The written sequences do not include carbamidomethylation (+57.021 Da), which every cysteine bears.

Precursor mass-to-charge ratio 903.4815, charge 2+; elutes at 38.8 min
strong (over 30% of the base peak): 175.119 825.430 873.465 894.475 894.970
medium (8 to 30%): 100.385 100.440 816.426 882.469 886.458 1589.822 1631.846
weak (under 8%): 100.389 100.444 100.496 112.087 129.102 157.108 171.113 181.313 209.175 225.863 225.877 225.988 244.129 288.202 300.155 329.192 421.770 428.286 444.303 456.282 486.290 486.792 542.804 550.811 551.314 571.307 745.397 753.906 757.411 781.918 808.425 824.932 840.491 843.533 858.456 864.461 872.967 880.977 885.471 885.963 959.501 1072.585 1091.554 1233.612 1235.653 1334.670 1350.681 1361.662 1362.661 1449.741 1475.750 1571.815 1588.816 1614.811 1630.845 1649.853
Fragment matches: 175.12 -> y1 +R; 329.19 -> y3 +GP; 757.41 -> y6 +HYK; 858.46 -> y7 +T; 959.50 -> y8 +T; 1072.59 -> y9 +I; 1235.65 -> y10 +Y; 1350.68 -> y11 +D; 1449.74 -> y12 +V; 781.92 -> y13++ +L; 244.13 -> b2 +KD; 456.28 -> b4 +LV; 571.31 -> b5 +D; 1631.85 -> b14; 816.43 -> b14++; 157.11 -> y1-H2O; 1614.81 -> b14-NH3; 428.29 -> a4; 894.48 -> precursor-H2O++; 894.97 -> precursor-NH3++; 112.09 -> immonium R-NH3
ID: KDLVDYITTHYKGPR [0.99]
Chemical formula: C82H128N22O24
Mass error: +0.7 ppm
Matched intensity: 50%
Backbone bonds with an ion: 10 of 14
Taxon: Homo sapiens
Precursor neutral mass: 1804.948 Da
Further peaks fit a co-eluting peptide: VAELYEEELRELRR, 2+, precursor 902.98. Ions: 171.11 -> b2; 300.16 -> b3; 444.30 -> y3; 1361.66 -> b11; 1630.85 -> b13

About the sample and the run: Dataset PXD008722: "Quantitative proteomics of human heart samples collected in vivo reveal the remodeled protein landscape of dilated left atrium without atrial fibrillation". Origin (species): Homo sapiens. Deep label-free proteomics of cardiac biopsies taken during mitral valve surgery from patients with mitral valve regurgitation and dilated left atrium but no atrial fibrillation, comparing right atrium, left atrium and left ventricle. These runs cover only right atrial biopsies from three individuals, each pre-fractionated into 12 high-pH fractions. Cleaved with trypsin. The instrument was Q Exactive, and the fragmentation method was HCD.